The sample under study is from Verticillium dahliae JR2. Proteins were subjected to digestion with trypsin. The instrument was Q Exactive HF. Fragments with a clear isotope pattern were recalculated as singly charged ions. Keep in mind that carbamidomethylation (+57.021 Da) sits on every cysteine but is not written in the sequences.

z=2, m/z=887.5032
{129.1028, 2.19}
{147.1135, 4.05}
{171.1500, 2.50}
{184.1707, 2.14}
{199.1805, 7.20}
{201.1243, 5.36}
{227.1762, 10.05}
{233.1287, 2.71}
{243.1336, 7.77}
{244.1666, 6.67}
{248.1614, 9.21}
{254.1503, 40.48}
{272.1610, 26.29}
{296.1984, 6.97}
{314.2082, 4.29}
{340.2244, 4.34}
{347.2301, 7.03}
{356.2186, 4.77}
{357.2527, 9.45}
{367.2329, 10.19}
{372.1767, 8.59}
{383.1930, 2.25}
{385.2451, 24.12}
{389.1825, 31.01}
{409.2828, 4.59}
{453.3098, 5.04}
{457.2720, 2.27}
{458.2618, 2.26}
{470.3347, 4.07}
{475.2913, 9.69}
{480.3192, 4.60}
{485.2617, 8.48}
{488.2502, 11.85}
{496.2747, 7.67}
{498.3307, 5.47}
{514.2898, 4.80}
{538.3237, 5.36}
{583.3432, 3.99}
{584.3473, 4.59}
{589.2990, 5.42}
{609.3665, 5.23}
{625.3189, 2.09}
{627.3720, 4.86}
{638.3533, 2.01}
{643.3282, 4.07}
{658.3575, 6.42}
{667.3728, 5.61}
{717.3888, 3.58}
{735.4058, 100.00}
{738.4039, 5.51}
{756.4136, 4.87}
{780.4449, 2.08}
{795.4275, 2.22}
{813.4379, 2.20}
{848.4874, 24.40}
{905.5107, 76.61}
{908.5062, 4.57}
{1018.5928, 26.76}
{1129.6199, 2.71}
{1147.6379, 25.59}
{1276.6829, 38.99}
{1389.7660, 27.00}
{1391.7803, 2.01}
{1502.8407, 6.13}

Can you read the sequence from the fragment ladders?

Neutral precursor mass: 1772.992 Da, from m/z 887.5032 at charge 2+.

The y series is read from the C-terminus and starts from water plus a proton (19.018):
y1 147.1135: +128.0957 = K
y2 248.1614: +101.0479 = T
y3 347.2301: +99.0687 = V
y4 475.2913: +128.0612 = Q
y5 638.3533: +163.0620 = Y
y6 735.4058: +97.0525 = P
y7 848.4874: +113.0816 = L/I
y8 905.5107: +57.0233 = G
y9 1018.5928: +113.0821 = L/I
y10 1147.6379: +129.0451 = E
y11 1276.6829: +129.0450 = E
y12 1389.7660: +113.0831 = L/I
y13 1502.8407: +113.0747 = L/I
The whole peptide (MH+) lies 271.16 above the last y ion, matching unidentified residues

b ladder from the N-terminus, baseline proton = 1.007:
b(n) 272.1610: +271.1537 = unidentified residues
b(n) 385.2451: +113.0841 = L/I
b(n) 498.3307: +113.0856 = L/I
b(n) 627.3720: +129.0413 = E
b(n) 756.4136: +129.0416 = E

Partial sequence: [271.1537]LLEELGLPYQVTK. L is written for L/I.

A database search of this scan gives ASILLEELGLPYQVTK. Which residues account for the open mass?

Gap 271.1537 -> ASI (271.153)
Peptide mass: 1772.992 Da (calculated).

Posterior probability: 99%
Peak assignments:
  129.1028 y1-H2O
  147.1135 y1
  199.1805 internal IL-CO
  201.1243 internal SI
  227.1762 internal IL
  243.1336 internal LE
  244.1666 a3
  248.1614 y2
  254.1503 b3-H2O
  272.1610 b3
  296.1984 internal SIL-H2O
  314.2082 internal SIL
  347.2301 y3
  356.2186 internal LLE
  357.2527 a4
  367.2329 b4-H2O
  372.1767 internal LEE
  385.2451 b4
  389.1825 internal PYQ
  458.2618 y4-NH3
  470.3347 a5
  475.2913 y4
  480.3192 b5-H2O
  485.2617 internal LLEE
  488.2502 internal PYQV
  498.3307 b5
  589.2990 internal PYQVT
  609.3665 b6-H2O
  627.3720 b6
  638.3533 y5
  717.3888 y6-H2O
  735.4058 y6
  738.4039 b7-H2O
  756.4136 b7
  848.4874 y7
  905.5107 y8
  908.5062 b9-H2O
  1018.5928 y9
  1129.6199 y10-H2O
  1147.6379 y10
  1276.6829 y11
  1389.7660 y12
  1502.8407 y13